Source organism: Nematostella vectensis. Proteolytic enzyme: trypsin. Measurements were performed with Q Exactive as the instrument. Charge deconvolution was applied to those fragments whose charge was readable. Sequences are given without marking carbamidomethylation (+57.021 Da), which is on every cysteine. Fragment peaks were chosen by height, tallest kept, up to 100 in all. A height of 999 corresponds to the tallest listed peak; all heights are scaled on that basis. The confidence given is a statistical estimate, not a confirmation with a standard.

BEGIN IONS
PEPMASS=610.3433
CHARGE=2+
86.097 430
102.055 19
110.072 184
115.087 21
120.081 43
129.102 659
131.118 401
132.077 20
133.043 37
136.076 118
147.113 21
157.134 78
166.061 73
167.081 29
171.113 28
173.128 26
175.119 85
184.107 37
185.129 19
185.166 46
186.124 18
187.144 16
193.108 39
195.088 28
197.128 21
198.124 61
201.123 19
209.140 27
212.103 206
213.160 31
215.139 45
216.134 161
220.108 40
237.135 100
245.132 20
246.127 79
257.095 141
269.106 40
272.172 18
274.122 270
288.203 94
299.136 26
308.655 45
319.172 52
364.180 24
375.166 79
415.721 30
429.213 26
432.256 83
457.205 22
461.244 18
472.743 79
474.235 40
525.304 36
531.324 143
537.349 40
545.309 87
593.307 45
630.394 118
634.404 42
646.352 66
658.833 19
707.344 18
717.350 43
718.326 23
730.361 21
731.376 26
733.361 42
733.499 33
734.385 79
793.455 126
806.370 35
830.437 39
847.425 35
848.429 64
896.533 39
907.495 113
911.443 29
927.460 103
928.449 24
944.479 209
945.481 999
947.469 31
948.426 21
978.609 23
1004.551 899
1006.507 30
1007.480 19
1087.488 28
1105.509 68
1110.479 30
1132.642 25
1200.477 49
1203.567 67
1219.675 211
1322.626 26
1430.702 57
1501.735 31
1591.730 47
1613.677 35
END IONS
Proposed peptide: SKPNYVVIGSR
Probability: 0.99
Elemental formula: C54H90N16O16; Mass error: -0.0 ppm; Share of listed intensity explained: 31%; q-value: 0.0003; Organism: Nematostella vectensis; Precursor neutral mass: 1218.672 Da; Stretches of unproven order: G9-S10
Fragment matches:
- 1004.551: y9
- 86.097: imm. L/I
- 1219.675: precursor
- 216.134: b2
- 531.324: y5
- 793.455: y7
- 136.076: imm. Y
- 630.394: y6
- 907.495: y8
- 175.119: y1
- 432.256: y4
- 375.166: internal PNY
- 198.124: b2-H2O
- 319.172: y3
- 474.235: internal PNYV
- 1132.642: y10